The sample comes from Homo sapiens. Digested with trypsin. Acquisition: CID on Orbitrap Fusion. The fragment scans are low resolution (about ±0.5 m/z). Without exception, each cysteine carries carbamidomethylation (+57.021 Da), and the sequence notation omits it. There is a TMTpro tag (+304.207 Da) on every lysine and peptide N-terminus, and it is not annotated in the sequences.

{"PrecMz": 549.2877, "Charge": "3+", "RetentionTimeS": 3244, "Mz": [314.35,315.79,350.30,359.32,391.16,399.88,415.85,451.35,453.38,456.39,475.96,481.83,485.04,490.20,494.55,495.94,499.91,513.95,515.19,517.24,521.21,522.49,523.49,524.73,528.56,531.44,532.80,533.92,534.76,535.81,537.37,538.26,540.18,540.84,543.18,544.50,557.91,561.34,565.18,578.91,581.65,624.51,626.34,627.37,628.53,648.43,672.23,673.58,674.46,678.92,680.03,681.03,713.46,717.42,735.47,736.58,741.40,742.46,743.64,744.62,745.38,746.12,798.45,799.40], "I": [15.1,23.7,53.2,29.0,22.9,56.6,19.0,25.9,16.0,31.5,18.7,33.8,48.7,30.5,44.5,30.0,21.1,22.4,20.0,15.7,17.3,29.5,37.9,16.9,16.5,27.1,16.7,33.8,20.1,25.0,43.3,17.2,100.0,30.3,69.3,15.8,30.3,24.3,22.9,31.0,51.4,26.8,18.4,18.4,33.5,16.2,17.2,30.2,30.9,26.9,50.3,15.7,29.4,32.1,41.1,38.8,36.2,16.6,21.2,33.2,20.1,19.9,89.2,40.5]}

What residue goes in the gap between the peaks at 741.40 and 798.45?
The spacing of 57.05 matches glycine (G), whose residue mass is 57.02.

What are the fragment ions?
{"391.16": "y3+", "490.20": "y4+", "741.40": "y7+", "798.45": "y8+", "399.88": "y8++", "456.39": "y9++", "499.91": "y10++", "561.34": "b3+", "648.43": "b4+", "735.47": "b5+", "453.38": "b7++", "481.83": "b8++", "578.91": "b10++", "628.53": "b11++", "672.23": "b12++", "742.46": "y7+ 13C", "799.40": "y8+ 13C"}

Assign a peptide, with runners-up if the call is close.
AGQSSLGGGHVSER
Est. probability: 99%

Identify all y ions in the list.
y3, y4, y7, y8, y9 and y10.